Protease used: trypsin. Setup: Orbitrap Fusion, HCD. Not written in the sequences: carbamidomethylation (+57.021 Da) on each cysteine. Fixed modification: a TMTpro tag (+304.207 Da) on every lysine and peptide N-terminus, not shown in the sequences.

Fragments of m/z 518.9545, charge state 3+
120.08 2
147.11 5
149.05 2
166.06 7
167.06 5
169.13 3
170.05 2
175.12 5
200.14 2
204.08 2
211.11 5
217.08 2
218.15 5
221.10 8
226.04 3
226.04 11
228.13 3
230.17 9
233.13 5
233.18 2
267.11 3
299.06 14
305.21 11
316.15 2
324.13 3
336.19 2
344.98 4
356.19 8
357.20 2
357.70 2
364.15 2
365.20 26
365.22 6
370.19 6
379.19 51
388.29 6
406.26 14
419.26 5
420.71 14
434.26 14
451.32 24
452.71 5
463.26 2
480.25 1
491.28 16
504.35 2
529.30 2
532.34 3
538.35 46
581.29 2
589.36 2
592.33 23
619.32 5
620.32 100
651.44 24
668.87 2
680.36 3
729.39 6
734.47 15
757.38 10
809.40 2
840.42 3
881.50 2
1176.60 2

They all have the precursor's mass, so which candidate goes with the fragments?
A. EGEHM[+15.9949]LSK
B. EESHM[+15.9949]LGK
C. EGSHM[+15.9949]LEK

A

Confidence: 0.99
Fragment annotation:
| m/z | ion |
|---|---|
| 451.32 | y1 |
| 538.35 | y2 |
| 651.44 | y3 |
| 434.26 | b1 |
| 491.28 | b2 |
| 620.32 | b3 |
| 757.38 | b4 |
| 379.19 | b4^2 |
| 452.71 | b5^2 |
| 734.47 | y4-64 |
| 370.19 | b4-18^2 |
| 840.42 | b5-64 |
| 406.26 | a1 |
| 592.33 | a3 |
| 729.39 | a4 |
| 267.11 | internal EH |
| 324.13 | internal GEH |
| 305.21 | cleaved tag |